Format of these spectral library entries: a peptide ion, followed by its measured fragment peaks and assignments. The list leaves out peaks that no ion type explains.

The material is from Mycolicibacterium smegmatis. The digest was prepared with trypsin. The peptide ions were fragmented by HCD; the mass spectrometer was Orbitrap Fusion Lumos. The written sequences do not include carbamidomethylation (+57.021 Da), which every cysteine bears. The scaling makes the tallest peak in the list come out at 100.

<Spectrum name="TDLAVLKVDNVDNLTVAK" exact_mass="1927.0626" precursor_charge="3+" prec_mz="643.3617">
<mzs>157.133 185.128 189.086 217.081 218.149 242.185 284.196 300.155 302.171 317.217 330.165 401.201 418.264 482.260 531.346 645.390 658.361 714.904 760.416 764.438 764.938 799.956 856.498 859.482 914.013 914.509 973.522 1088.554 1187.621 1315.720</mzs>
<intensities>8.5 15.2 37.7 100.0 30.7 26.2 21.6 12.2 9.5 16.1 51.8 40.9 23.0 10.9 8.9 30.2 56.8 74.9 99.8 52.2 58.6 97.2 71.4 18.5 11.8 21.1 25.4 47.5 58.3 12.7</intensities>
<annotation>"internal LA-CO" "internal LA" "a2" "b2" "y2" "internal LK" "internal LAV" "internal DLA" "a3" "y3" "b3" "b4" "y4" "b5-H2O" "y5" "y6" "y12++" "y13++" "y7" "y14++" "y14++ 13C" "y15++" "y16++" "y8" "y17++" "y17++ 13C" "y9" "y10" "y11" "y12"</annotation>
</Spectrum>
Match probability: 0.99

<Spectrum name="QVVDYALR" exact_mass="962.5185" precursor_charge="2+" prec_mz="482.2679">
<mzs>136.075 175.118 187.107 200.138 210.123 211.107 215.102 228.134 288.202 309.191 310.175 342.212 350.133 359.239 424.218 425.203 473.259 505.278 522.301 588.270 619.317 637.327 658.316 736.395 771.397 835.463</mzs>
<intensities>11.8 22.8 7.2 48.1 33.1 7.2 15.6 11.6 9.0 8.0 9.7 3.7 4.7 26.7 10.1 6.2 100.0 2.4 82.0 2.4 2.2 84.6 3.1 94.6 3.1 5.3</intensities>
<annotation>"imm. Y" "y1" "internal VD-CO" "a2" "b2-H2O" "b2-NH3" "internal VD" "b2" "y2" "b3-H2O" "b3-NH3" "y3-NH3" "internal DYA" "y3" "b4-H2O" "b4-NH3" "parent-H2O++" "y4-NH3" "y4" "b5-NH3" "y5-H2O" "y5" "b6-H2O" "y6" "b7-H2O" "y7"</annotation>
</Spectrum>
Match probability: 0.99